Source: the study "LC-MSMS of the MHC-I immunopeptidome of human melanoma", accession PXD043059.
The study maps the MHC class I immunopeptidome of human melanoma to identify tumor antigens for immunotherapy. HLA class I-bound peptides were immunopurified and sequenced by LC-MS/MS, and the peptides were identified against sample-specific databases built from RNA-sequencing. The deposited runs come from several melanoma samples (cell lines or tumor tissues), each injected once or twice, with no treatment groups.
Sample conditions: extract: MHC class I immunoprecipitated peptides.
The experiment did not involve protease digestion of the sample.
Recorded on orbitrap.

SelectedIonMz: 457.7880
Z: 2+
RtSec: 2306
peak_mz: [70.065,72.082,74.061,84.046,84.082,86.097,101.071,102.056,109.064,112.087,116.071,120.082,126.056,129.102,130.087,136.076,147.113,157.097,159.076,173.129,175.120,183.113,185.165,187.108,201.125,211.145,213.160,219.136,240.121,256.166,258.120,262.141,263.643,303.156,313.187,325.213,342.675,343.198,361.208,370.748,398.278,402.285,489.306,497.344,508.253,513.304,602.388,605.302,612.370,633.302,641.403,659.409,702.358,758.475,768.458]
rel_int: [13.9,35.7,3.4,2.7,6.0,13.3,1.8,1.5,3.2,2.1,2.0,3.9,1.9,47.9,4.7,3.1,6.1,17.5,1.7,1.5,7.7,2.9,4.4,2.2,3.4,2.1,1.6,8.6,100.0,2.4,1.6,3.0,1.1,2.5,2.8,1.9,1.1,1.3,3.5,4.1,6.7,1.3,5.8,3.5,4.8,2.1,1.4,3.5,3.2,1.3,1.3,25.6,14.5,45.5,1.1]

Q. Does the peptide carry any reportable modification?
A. No modification to report.

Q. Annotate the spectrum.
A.
y1	147.113
y2	262.141
y3	361.208
y4	489.306
y5	602.388
y6	659.409
y7	758.475
b2	157.097
b3	256.166
b4	313.187
b8	768.458
y1-NH3	130.087
y3-H2O	343.198
y6-H2O	641.403
a2	129.102
int. VGIK	398.278
immonium V	72.082
immonium K-NH3	84.082
immonium L/I	86.097

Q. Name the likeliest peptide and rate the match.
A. GVVGIKVDK
Confidence: 99%

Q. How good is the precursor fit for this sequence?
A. The deviation from the calculated m/z of 457.7871 is +1.9 ppm.

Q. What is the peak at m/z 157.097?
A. Assignment for m/z 157.097: b2, i.e. the first 2 residues (GV), charge 1+.

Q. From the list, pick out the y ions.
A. y1, y2, y3, y4, y5, y6 and y7.

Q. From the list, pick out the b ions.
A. b2, b3, b4 and b8.